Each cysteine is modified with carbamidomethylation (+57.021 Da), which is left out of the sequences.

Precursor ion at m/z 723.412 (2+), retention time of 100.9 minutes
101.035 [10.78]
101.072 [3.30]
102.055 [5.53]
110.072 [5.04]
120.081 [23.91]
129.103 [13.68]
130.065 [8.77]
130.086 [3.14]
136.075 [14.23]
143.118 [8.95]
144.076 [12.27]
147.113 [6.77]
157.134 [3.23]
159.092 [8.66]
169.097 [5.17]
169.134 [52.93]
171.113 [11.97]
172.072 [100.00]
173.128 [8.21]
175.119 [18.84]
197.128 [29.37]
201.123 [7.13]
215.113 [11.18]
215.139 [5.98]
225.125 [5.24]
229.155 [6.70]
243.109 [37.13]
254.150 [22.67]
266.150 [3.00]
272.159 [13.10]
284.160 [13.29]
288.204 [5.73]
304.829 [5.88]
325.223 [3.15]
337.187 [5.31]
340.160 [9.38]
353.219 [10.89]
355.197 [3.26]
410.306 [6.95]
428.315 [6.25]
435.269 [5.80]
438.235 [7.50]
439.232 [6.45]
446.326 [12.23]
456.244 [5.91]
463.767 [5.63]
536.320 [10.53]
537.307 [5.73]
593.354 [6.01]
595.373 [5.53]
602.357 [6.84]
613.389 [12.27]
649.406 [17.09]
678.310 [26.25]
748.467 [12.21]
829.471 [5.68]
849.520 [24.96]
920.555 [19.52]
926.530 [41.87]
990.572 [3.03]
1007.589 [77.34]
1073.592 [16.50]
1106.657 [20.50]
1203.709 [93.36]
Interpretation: [Carbamyl]-GAAPVSATVLTFLR
Certainty: confident, 99%
Competing matches: none
Elemental formula: C65H108N18O19
Calculated monoisotopic mass: 1444.8038 Da
Backbone bonds with an ion: 13 of 13
Observed mass: 1444.809 Da
Order not fixed by the main ion series: none
Annotated peaks:
175.119	y1
288.204	y2
435.269	y3
536.320	y4
649.406	y5
748.467	y6
849.520	y7
920.555	y8
1007.589	y9
1106.657	y10
1203.709	y11
602.357	y11^2
101.035	b1
172.072	b2
243.109	b3
340.160	b4
439.232	b5
593.354	y11-H2O^2
144.076	a2
215.113	a3
169.097	internal AP
169.134	internal PV-CO
173.128	internal TV-CO
197.128	internal PV
201.123	internal TV
215.139	internal LT
254.150	internal ATV-H2O
266.150	internal PVS-H2O
272.159	internal ATV
284.160	internal PVS
355.197	internal APVS
456.244	internal PVSAT
120.081	imm. F

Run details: Taxonomy: Homo sapiens. Frag. method: HCD.